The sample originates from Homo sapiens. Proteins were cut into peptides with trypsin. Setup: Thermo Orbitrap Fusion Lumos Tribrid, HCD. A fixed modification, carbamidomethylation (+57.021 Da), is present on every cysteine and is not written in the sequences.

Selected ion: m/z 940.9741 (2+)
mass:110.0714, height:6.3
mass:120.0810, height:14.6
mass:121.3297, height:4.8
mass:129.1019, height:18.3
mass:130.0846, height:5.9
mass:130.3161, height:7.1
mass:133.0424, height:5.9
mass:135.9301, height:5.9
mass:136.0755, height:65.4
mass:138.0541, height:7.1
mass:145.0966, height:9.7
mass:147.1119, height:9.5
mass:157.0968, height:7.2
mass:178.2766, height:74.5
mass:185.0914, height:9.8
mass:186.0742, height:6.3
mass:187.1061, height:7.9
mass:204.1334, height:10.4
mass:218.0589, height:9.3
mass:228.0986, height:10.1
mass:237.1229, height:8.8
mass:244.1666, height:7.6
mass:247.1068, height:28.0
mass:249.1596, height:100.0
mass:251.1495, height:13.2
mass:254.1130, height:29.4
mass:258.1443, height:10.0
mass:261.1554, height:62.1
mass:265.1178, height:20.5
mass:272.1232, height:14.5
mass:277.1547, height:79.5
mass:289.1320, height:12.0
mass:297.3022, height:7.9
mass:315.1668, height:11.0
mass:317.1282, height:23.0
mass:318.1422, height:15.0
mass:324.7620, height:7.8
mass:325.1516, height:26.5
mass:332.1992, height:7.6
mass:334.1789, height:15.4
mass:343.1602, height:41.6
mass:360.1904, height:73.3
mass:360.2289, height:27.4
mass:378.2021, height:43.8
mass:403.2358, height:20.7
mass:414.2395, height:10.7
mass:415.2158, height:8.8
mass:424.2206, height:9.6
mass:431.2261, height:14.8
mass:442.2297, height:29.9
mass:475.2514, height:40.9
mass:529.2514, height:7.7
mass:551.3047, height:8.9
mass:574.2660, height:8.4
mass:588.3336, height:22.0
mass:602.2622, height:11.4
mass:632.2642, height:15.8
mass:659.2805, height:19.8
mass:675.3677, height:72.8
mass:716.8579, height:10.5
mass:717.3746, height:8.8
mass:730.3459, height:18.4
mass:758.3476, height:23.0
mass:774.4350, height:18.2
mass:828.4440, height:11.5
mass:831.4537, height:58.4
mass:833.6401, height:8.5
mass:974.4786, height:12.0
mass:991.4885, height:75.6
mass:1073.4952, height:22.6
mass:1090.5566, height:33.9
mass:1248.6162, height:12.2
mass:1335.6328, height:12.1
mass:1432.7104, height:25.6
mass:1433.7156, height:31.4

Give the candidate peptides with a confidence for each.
{"IYTAPSSAVCGVSLDVGGK": "99%"}

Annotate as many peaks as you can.
249.1596 is a2, 277.1547 is b2, 991.4885 is y10, 360.1904 is b3-H2O, 675.3677 is y7, 136.0755 is immonium Y, 261.1554 is y3, 831.4537 is y9, 378.2021 is b3, 343.1602 is APSS internal, 475.2514 is y5, 1090.5566 is y11, 1433.7156 is y15 iso1, 442.2297 is PSSAV internal, 254.1130 is PSS-H2O internal, 247.1068 is YT-H2O internal, 1432.7104 is y15, 317.1282 is VCG internal, 588.3336 is y6, 265.1178 is YT internal, 129.1019 is y1-H2O, 774.4350 is y8, 431.2261 is b4-H2O, 272.1232 is PSS internal, 1248.6162 is y13, 602.2622 is PSSAVC internal, 716.8579 is y15++, 204.1334 is y2, 258.1443 is SAV internal, 185.0914 is PS internal, 147.1119 is y1, 218.0589 is CG internal, 237.1229 is YT-CO internal, 415.2158 is VSLD internal, 187.1061 is y2-NH3, 157.0968 is GV internal, 133.0424 is immonium C(cam), 130.0846 is y1-NH3

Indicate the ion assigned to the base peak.
It is a2 at m/z 249.1596: the first 2 residues (IY), charge 1+, minus CO.

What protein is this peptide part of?
Metalloproteinase inhibitor 2 (TIMP2, P16035), residues 89 to 107.

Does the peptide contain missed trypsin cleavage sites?
No missed sites.